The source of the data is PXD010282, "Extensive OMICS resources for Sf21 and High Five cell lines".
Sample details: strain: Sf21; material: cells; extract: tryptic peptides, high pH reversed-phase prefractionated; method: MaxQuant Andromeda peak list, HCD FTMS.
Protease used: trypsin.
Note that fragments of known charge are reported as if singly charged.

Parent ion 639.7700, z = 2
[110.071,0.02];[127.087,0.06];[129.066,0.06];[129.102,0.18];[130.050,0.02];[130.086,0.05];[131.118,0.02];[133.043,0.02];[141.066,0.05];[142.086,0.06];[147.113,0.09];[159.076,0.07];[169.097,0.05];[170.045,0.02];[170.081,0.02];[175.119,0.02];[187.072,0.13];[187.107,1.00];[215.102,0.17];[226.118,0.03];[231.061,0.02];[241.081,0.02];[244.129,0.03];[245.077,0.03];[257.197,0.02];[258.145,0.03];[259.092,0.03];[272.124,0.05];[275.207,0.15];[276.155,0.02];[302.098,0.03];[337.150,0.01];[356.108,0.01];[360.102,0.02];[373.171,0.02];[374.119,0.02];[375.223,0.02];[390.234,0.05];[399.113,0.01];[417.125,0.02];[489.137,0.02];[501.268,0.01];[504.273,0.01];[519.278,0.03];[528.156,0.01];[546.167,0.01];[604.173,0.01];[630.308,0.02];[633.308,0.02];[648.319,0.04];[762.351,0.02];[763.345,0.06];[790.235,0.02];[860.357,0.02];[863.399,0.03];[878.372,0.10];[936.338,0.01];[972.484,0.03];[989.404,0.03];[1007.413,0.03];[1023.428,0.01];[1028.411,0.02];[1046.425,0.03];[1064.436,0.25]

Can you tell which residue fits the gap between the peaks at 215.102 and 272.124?
The gap is 57.022, which matches glycine (G), residue mass 57.021.

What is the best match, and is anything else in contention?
{"DVGEDDEEDKK": "99%"}

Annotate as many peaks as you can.
147.113 is y1, 275.207 is y2, 390.234 is y3, 519.278 is y4, 648.319 is y5, 763.345 is y6, 878.372 is y7, 1007.413 is y8, 1064.436 is y9, 215.102 is b2, 272.124 is b3, 129.102 is y1-H2O, 130.086 is y1-NH3, 257.197 is y2-H2O, 501.268 is y4-H2O, 630.308 is y5-H2O, 373.171 is y6-H2O 2+, 860.357 is y7-H2O, 989.404 is y8-H2O, 1046.425 is y9-H2O, 187.107 is a2, 244.129 is a3, 159.076 is int(GE-CO), 187.072 is int(GE), 231.061 is int(DD), 241.081 is int(EE-H2O), 245.077 is int(ED), 259.092 is int(EE), 302.098 is int(GED), 356.108 is int(DEE-H2O), 360.102 is int(EDD), 374.119 is int(DEE), 417.125 is int(GEDD)

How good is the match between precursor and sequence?
The theoretical value, m/z 639.7702, yields a relative error of -0.4 ppm.

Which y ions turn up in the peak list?
y1, y2, y3, y4, y5, y6, y7, y8 and y9.

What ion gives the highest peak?
The ion at m/z 187.107 is a2, corresponding to the first 2 residues (DV), charge 1+, minus CO.

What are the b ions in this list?
b2 and b3.